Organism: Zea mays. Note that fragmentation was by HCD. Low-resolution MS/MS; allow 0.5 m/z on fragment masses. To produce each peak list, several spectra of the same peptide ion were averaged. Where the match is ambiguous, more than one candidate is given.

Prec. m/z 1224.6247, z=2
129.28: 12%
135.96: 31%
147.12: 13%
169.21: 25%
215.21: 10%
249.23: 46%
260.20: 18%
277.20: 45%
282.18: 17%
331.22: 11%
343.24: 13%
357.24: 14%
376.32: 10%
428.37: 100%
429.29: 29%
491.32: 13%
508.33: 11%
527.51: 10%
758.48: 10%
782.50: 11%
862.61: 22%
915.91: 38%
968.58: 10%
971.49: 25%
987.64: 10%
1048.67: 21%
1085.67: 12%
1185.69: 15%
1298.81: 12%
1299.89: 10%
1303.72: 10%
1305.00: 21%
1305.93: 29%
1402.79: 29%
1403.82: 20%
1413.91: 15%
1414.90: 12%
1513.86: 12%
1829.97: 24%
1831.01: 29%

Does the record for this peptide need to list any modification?
Modifications to report: none.

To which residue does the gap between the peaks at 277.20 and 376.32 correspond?
Gap: 99.12 | Match: valine (V) | Residue mass: 99.07

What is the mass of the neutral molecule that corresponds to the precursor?
Take the m/z, subtract 1.00728, multiply what remains by 2, and you get 2447.235 Da.

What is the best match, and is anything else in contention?
LYVDQPGYVDLHWGMFVPAIK 0.99

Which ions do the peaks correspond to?
428.37 (y4), 249.23 (a2), 277.20 (b2), 915.91 (y16++), 135.96 (immonium Y), 429.29 (y4 isotope), 1831.01 (y16 isotope), 1829.97 (y16), 862.61 (y8), 1048.67 (y9), 260.20 (y2), 1185.69 (y10), 1413.91 (y12), 147.12 (y1), 491.32 (b4), 1298.81 (y11), 1414.90 (y12 isotope), 331.22 (y3), 376.32 (b3), 527.51 (y5), 1299.89 (y11 isotope)

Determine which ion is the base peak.
The signal at m/z 428.37 corresponds to y4, namely the last 4 residues (PAIK), charge 1+.

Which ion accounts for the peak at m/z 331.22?
The ion y3 accounts for m/z 331.22: the last 3 residues (AIK), charge 1+.